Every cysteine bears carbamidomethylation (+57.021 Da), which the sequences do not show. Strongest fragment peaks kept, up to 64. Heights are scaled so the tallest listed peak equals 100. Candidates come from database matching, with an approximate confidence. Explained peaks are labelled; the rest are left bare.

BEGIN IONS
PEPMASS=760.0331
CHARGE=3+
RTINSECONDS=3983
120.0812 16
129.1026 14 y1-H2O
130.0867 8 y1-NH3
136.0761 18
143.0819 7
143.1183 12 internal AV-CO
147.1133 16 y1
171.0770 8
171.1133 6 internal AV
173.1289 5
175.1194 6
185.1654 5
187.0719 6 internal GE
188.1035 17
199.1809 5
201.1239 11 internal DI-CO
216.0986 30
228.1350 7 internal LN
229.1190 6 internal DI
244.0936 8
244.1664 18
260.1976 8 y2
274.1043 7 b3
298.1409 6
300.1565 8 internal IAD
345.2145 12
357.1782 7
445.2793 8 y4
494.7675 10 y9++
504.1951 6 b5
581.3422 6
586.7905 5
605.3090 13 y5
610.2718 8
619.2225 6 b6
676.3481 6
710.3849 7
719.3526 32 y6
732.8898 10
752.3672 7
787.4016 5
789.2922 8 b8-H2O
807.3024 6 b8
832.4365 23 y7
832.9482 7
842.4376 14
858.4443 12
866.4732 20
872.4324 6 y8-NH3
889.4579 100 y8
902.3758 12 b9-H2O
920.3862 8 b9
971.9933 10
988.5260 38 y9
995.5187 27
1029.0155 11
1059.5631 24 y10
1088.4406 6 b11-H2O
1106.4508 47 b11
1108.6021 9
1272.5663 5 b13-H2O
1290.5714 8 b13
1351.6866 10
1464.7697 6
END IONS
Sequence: SGETEDSTIADIAVGLNCGQIK
Conf.: very high, 99%
Modified residues: only the fixed ones
Theoretical neutral mass: 2277.0795 Da
Bonds covered: 15 of 21
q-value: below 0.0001
Order not fixed by the main ion series: S1-E3, T4-E5, S7-T8, A10-D11, G19-Q20

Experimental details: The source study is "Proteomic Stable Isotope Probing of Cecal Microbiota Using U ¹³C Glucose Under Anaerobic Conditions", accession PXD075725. Experimental condition: organism: mouse cecal microbiota; treatment: 100% U-13C glucose labelling; medium: deoxygenated M9 medium with 0.3 g/L sodium thioglycolate; setting: anaerobic incubation. Digestion enzyme: trypsin. Acquired on Orbitrap Fusion Lumos with HCD.